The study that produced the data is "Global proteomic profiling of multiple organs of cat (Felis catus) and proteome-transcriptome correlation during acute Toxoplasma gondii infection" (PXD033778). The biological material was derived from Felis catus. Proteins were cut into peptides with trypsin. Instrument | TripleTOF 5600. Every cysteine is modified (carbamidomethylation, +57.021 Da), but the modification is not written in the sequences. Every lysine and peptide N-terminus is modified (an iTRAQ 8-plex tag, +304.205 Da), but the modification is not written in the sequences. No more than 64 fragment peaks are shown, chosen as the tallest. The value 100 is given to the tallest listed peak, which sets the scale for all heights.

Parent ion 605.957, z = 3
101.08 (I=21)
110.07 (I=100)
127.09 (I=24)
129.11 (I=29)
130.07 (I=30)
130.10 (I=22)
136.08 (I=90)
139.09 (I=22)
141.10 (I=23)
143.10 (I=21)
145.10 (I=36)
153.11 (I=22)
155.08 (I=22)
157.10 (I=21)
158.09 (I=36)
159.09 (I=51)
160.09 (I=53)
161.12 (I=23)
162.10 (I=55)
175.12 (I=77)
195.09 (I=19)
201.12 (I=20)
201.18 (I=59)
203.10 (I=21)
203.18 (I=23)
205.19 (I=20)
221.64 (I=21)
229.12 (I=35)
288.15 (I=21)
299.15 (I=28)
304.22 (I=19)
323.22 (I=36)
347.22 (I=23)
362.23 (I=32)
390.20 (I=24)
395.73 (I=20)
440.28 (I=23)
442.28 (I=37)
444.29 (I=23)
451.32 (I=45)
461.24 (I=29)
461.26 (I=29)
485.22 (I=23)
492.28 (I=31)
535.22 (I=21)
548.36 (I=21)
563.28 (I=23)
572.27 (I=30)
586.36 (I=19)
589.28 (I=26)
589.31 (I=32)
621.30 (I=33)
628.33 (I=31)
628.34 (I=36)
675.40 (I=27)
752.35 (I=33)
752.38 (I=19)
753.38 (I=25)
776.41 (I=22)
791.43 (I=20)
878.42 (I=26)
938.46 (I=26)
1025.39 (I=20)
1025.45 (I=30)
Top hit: HADYSWYQAGSAR (99%)
Chemical formula: C74[13C]7H114N23[15N]O24
Ion assignments:
110.07: imm H
136.08: imm Y
159.09: imm W
175.12: y1
221.64: b1^2
390.20: y4
442.28: b1
461.24: y5
572.27: y6-NH3
589.31: y6
628.34: b3
752.38: y7
878.42: b5
938.46: y8